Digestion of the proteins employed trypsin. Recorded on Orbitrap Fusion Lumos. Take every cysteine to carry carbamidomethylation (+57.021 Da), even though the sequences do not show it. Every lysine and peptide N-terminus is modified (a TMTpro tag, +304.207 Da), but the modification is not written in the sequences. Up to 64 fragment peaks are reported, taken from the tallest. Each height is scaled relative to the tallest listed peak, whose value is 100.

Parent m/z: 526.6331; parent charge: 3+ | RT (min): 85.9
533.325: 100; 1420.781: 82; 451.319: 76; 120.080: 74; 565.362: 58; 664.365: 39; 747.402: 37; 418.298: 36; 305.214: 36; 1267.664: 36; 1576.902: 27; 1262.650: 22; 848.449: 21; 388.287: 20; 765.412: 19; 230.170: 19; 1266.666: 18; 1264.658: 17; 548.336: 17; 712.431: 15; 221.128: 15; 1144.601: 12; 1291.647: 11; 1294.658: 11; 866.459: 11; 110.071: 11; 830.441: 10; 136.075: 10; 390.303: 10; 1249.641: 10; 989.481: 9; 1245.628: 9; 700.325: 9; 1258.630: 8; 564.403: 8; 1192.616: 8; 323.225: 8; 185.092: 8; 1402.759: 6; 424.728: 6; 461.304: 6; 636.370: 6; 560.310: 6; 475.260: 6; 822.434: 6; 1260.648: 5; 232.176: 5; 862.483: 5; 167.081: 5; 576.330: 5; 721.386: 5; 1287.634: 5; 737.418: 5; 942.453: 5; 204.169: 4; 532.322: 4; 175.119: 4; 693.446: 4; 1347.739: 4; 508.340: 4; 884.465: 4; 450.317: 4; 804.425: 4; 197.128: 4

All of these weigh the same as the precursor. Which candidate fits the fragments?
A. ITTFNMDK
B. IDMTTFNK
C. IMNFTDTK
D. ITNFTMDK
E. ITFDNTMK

B, namely IDMTTFNK.

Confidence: near certain
Fragment matches:
| m/z | ion |
|---|---|
| 120.080 | immonium F |
| 305.214 | cleaved tag |
| 390.303 | a1 |
| 418.298 | b1 |
| 451.319 | y1 |
| 533.325 | b2 |
| 548.336 | y2-NH3 |
| 565.362 | y2 |
| 636.370 | a3 |
| 664.365 | b3 |
| 712.431 | y3 |
| 737.418 | a4 |
| 747.402 | b4-H2O |
| 765.412 | b4 |
| 848.449 | b5-H2O |
| 866.459 | b5 |